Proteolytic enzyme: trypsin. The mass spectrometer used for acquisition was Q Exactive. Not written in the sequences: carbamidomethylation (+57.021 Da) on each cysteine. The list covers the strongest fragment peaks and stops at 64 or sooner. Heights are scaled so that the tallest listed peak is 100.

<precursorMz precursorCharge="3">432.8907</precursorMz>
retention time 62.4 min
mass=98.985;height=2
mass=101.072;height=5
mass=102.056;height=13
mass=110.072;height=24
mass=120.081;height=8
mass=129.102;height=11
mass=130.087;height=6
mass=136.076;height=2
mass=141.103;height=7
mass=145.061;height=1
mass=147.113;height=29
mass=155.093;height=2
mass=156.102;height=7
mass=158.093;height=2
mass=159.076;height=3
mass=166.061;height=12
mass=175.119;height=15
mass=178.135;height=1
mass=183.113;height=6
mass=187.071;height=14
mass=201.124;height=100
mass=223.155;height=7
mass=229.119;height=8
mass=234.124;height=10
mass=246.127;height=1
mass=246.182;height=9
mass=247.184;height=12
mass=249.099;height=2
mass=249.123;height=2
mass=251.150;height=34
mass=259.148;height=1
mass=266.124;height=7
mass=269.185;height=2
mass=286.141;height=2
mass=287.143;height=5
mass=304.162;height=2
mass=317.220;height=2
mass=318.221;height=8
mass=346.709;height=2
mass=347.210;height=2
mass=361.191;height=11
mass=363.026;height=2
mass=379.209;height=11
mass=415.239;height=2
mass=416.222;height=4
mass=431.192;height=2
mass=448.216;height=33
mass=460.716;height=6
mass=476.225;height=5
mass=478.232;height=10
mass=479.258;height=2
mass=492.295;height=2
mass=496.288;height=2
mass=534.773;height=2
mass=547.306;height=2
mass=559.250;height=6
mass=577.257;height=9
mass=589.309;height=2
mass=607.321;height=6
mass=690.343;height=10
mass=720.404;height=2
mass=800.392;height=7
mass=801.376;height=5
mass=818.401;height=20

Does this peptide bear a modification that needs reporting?
Negative.

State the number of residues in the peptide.
It contains 11 residues.

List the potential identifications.
DILHQLESGER
Confidence in the match: 0.99

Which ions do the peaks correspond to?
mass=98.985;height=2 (?)
mass=101.072;height=5 (imm(Q))
mass=102.056;height=13 (imm(E))
mass=110.072;height=24 (imm(H))
mass=120.081;height=8 (?)
mass=129.102;height=11 (?)
mass=130.087;height=6 (?)
mass=136.076;height=2 (?)
mass=141.103;height=7 (?)
mass=145.061;height=1 (int SG)
mass=147.113;height=29 (?)
mass=155.093;height=2 (?)
mass=156.102;height=7 (?)
mass=158.093;height=2 (y(1)-17)
mass=159.076;height=3 (int GE-28)
mass=166.061;height=12 (?)
mass=175.119;height=15 (y(1))
mass=178.135;height=1 (?)
mass=183.113;height=6 (?)
mass=187.071;height=14 (int GE)
mass=201.124;height=100 (a(2))
mass=223.155;height=7 (int LH-28)
mass=229.119;height=8 (b(2))
mass=234.124;height=10 (?)
mass=246.127;height=1 (?)
mass=246.182;height=9 (?)
mass=247.184;height=12 (?)
mass=249.099;height=2 (?)
mass=249.123;height=2 (?)
mass=251.150;height=34 (int LH)
mass=259.148;height=1 (?)
mass=266.124;height=7 (int HQ)
mass=269.185;height=2 (?)
mass=286.141;height=2 (?)
mass=287.143;height=5 (?)
mass=304.162;height=2 (y(2))
mass=317.220;height=2 (?)
mass=318.221;height=8 (?)
mass=346.709;height=2 (?)
mass=347.210;height=2 (?)
mass=361.191;height=11 (?)
mass=363.026;height=2 (?)
mass=379.209;height=11 (int LHQ)
mass=415.239;height=2 (?)
mass=416.222;height=4 (b(7)-18^2+)
mass=431.192;height=2 (y(4)-17)
mass=448.216;height=33 (y(4))
mass=460.716;height=6 (?)
mass=476.225;height=5 (?)
mass=478.232;height=10 (y(8)^2+)
mass=479.258;height=2 (b(4))
mass=492.295;height=2 (int ILHQ)
mass=496.288;height=2 (?)
mass=534.773;height=2 (y(9)^2+)
mass=547.306;height=2 (?)
mass=559.250;height=6 (y(5)-18)
mass=577.257;height=9 (y(5))
mass=589.309;height=2 (b(5)-18)
mass=607.321;height=6 (b(5))
mass=690.343;height=10 (y(6))
mass=720.404;height=2 (b(6))
mass=800.392;height=7 (y(7)-18)
mass=801.376;height=5 (y(7)-17)
mass=818.401;height=20 (y(7))